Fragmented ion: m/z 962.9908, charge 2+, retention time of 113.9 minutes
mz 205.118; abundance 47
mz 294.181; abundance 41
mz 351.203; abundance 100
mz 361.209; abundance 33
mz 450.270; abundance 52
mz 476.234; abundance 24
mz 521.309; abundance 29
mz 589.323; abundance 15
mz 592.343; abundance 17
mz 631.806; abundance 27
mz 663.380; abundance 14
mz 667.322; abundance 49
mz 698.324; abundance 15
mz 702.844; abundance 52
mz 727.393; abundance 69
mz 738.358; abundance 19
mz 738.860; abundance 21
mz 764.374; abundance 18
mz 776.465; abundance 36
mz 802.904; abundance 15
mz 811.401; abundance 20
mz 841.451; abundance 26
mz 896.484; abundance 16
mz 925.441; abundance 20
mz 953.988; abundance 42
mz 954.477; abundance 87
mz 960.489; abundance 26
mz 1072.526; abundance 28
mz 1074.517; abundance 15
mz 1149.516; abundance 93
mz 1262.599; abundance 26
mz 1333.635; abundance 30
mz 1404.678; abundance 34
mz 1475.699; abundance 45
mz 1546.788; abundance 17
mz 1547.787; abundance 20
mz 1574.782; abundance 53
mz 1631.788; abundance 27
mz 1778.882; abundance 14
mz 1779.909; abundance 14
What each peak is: y2 +FK (294.181), y3 +G (351.203), y4 +V (450.270), y5 +A (521.309), y6 +A (592.343), y7 +A (663.380), y8 +I (776.465), y14++ (727.393), y16++ +LD (841.451), b10 (1149.516), b11 +I (1262.599), b11++ (631.806), b12 +A (1333.635), b12++ (667.322), b13 +A (1404.678), b13++ (702.844), b14 +A (1475.699), b14++ (738.358), b15 +V (1574.782), b16 +G (1631.788), b17 +F (1778.882), a15 (1546.788), parent-H2O++ (953.988), parent-NH3++ (954.477), b14++ 13C (738.860), a15 13C (1547.787)
Rank 1: NELDRVYSGDIAAAVGFK
Estimated probability: 0.99
Chemical formula: C85H133N23O28; Precursor mass error: -1.0 ppm; Backbone bonds with an ion: 10 of 17; Residues whose order the peaks leave open: N1-E2, L3-D4, R5-D10

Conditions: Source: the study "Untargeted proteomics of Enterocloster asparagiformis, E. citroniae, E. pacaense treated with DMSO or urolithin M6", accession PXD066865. Sample conditions: material: cell lysate; treatment: vehicle (DMSO); time: 4 h. Cleaved with trypsin. Run on Orbitrap Fusion.